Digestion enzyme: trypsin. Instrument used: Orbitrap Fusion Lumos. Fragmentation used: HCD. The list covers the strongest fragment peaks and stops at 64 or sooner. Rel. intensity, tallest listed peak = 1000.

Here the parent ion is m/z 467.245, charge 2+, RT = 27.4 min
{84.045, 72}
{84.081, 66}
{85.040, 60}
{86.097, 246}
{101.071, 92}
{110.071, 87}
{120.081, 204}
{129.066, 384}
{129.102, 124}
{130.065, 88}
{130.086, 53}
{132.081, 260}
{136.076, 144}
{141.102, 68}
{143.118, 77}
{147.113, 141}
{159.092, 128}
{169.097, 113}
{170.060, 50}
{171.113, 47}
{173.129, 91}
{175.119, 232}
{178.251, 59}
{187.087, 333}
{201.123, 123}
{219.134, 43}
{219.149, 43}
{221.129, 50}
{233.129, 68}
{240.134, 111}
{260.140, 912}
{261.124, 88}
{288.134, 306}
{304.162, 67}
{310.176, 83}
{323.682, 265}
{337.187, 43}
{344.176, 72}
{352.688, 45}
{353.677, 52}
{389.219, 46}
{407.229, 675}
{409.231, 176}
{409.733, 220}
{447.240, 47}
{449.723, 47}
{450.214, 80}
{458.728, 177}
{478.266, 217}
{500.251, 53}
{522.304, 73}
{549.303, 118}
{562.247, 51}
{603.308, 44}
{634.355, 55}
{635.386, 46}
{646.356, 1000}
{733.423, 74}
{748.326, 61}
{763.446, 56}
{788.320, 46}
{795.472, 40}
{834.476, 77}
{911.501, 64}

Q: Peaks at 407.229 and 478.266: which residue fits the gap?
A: The difference is 71.037, which corresponds to alanine (A), residue mass 71.037.

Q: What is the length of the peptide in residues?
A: It has 8 residues.

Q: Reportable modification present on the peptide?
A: Negative.

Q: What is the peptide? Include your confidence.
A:
* TWPAAPYK | 99%

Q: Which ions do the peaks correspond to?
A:
y1+: 147.113
y2+: 310.176
y3+: 407.229
y4+: 478.266
y5+: 549.303
y6+: 646.356
y6++: 323.682
b2+: 288.134
y1-H2O+: 129.102
y1-NH3+: 130.086
y3-H2O+: 389.219
a2+: 260.140
parent-NH3++: 458.728
int PA-CO: 141.102
int PA: 169.097
int PY-CO: 233.129
int PAA: 240.134
int PY: 261.124
int PAAP: 337.187
int PAAPY: 500.251
K-NH3 immonium: 84.081
Y immonium: 136.076
W immonium: 159.092

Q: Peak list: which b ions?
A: b2.

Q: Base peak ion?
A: Ion y6+ is the peak at m/z 646.356: the last 6 residues (PAAPYK), charge 1+.